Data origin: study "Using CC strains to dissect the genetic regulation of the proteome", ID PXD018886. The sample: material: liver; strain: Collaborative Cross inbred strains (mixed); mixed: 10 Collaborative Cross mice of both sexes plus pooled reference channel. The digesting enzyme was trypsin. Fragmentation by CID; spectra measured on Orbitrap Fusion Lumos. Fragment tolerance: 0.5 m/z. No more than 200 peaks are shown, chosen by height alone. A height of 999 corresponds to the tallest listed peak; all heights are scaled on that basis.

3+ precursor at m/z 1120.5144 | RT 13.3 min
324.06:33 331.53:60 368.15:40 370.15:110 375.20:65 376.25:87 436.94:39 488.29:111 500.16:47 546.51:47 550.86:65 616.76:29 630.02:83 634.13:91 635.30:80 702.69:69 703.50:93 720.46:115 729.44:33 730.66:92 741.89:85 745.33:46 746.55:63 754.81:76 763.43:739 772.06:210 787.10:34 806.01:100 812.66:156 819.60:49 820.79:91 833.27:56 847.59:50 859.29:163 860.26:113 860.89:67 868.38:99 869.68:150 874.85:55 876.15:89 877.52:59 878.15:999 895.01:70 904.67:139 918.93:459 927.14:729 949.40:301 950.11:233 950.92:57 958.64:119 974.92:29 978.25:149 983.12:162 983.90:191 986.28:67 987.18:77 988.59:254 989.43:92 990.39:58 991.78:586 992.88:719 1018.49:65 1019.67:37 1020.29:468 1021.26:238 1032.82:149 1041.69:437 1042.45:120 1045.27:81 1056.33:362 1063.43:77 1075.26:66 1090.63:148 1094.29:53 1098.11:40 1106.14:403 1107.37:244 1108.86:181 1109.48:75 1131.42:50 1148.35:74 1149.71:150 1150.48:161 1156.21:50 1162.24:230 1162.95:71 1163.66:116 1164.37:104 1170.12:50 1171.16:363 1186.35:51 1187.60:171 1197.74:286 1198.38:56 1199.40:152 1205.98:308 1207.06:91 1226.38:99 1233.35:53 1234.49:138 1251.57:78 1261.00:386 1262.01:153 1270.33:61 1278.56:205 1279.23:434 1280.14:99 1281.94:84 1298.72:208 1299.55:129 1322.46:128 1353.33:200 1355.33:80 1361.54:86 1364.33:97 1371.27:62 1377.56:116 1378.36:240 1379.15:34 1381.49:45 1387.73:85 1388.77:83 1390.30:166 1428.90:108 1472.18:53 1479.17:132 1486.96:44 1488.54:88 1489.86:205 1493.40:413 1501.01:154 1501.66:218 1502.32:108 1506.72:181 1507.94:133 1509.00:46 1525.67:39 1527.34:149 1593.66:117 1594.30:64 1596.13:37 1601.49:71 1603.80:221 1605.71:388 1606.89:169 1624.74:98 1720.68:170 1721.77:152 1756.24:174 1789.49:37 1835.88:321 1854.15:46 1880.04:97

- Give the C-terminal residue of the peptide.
  The residue is lysine (K).

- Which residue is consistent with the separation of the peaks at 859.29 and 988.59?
  Observed difference: 129.30. Matching residue: glutamate (E). Residue mass: 129.04.

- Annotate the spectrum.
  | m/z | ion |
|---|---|
| 376.25 | y1 |
| 763.43 | y4 |
| 949.40 | y6 |
| 1020.29 | y7 |
| 1149.71 | y8 |
| 1278.56 | y9 |
| 1377.56 | y10 |
| 1506.72 | y11 |
| 1605.71 | y12 |
| 1720.68 | y13 |
| 860.89 | y13^2 |
| 1501.66 | y24^2 |
| 488.29 | b2 |
| 859.29 | b5 |
| 988.59 | b6 |
| 1525.67 | b11 |
| 820.79 | b12^2 |
| 878.15 | b13^2 |
| 927.14 | b14^2 |
| 991.78 | b15^2 |
| 1041.69 | b16^2 |
| 1106.14 | b17^2 |
| 1205.98 | b19^2 |
| 1234.49 | b20^2 |
| 745.33 | y4-H2O |
| 983.12 | b15-H2O^2 |
| 860.26 | b5 iso1 |
| 989.43 | b6 iso1 |
| 1021.26 | y7 iso1 |
| 1606.89 | y12 iso1 |
| 1721.77 | y13 iso1 |

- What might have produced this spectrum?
    (tmt)-EEELEETGNQHNDVEVEEAGEEEEK(tmt) (0.99)

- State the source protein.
  Pinin (Pnn, O35691), residues 315 to 339.

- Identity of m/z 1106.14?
  m/z 1106.14 is assigned as b17^2, that is, the first 17 residues (EEELEETGNQHNDVEVE), charge 2+.